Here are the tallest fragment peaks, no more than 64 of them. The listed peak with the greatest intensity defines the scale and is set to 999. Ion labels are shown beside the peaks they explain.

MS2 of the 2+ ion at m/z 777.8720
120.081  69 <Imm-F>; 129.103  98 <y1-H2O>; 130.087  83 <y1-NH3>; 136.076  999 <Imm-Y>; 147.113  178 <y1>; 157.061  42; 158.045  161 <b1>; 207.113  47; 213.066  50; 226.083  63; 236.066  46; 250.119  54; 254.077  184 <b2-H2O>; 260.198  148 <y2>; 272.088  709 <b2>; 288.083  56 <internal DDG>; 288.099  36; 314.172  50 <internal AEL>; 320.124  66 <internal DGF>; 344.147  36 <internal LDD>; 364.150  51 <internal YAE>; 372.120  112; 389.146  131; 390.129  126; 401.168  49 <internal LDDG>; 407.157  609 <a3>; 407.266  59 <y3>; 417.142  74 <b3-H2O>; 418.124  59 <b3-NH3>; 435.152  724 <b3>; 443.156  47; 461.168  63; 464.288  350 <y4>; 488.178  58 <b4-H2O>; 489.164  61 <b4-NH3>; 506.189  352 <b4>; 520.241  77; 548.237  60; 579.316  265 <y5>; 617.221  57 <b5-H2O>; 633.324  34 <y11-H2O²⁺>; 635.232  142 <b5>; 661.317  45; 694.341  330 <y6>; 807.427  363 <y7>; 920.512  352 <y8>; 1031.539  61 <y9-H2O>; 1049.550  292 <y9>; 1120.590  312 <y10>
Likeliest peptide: (+27.99)-ENYAELLDDGFLK
Conf.: fairly high, 90%
Chemical formula: C70H103N15O25
Error: +2.9 ppm
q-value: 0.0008
Observed mass: 1553.729 Da
Residues whose order the peaks leave open: none

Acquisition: The analysed material came from Mus musculus. The sample: strain: C57BL/6; material: pancreas; health: normal; extract: extracellular matrix proteins. Enzymatic digestion was performed using trypsin. The instrument was Q Exactive HF-X.